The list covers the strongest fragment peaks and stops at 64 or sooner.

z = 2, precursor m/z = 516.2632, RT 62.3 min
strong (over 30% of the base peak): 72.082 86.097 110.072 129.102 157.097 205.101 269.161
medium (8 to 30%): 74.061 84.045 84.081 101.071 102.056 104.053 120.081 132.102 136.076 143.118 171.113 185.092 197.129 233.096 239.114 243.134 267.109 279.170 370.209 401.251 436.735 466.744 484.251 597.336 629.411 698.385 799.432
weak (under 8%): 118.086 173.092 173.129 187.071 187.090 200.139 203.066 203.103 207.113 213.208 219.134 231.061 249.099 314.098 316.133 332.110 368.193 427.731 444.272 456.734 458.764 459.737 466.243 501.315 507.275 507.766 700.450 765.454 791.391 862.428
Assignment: TMTTINTHL
Conf.: 99%
Close rivals: none in contention
PTMs: none
Chemical formula: C43H74N12O15S
Calculated monoisotopic mass: 1030.5117 Da
Error: +0.1 ppm
Matched intensity: 47%
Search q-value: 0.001
Residues the ladder does not order: T1-M2
Interpreted peaks: y1 (132.102), y2 (269.161), y3 (370.209), y4 (484.251), y5 (597.336), y6 (698.385), y7 (799.432), b2 (233.096), y4-H2O (466.243), y8-H2O²⁺ (456.734), b3-H2O (316.133), a1 (74.061), a2 (205.101), int TT-H2O (185.092), int TT (203.103), int TH (239.114), immonium L/I (86.097), immonium M (104.053), immonium H (110.072)

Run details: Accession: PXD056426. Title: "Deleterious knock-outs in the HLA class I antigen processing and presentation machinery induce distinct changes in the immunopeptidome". Source organism: Homo sapiens. A protease was not used on the sample before the peptides were measured. The measurements used Q Exactive HF as the mass spectrometer and HCD for fragmentation.